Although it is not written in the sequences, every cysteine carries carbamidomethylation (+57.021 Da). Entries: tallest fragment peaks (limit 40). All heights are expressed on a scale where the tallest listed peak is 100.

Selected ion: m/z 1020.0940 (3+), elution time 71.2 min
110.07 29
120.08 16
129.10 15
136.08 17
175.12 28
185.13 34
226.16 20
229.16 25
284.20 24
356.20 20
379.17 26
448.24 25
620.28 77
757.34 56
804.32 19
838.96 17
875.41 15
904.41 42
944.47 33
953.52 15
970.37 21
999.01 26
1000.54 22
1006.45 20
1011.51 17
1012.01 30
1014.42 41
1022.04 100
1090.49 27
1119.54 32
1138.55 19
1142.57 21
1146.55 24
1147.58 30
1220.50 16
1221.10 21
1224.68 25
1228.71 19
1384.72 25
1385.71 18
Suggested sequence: KPDINCFMIGCDNCNEWFHGDCIR
Confidence in the match: fairly high
Modifications: only the fixed ones | Precursor error: +5.0 ppm | Explained intensity: 45% | Backbone bonds with an ion: 11 of 23 | Taxon: Homo sapiens | Stretches of unproven order: K1-P2, D3-F7, G10-D12, N13-E16, G20-D21, C22-I23
Marked peaks: 110.07 is immonium H, 120.08 is immonium F, 175.12 is y1, 226.16 is b2, 379.17 is y6^2, 448.24 is y3, 620.28 is y5, 757.34 is y6, 804.32 is y12^2, 875.41 is b7, 904.41 is y7, 970.37 is y15^2, 1006.45 is b8, 1014.42 is precursor-NH3^3, 1090.49 is y8, 1119.54 is b9

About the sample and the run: In terms of species, the sample is from Homo sapiens. Sample details: extract: whole proteome; method: triplex SILAC (light/medium/heavy), basic reversed-phase fractionation, Q Exactive; silac mix: light DMSO, medium lenalidomide 1 uM, heavy lenalidomide 10 uM; fraction: 12. The peptides come from proteins digested with trypsin. Fragmentation type: HCD.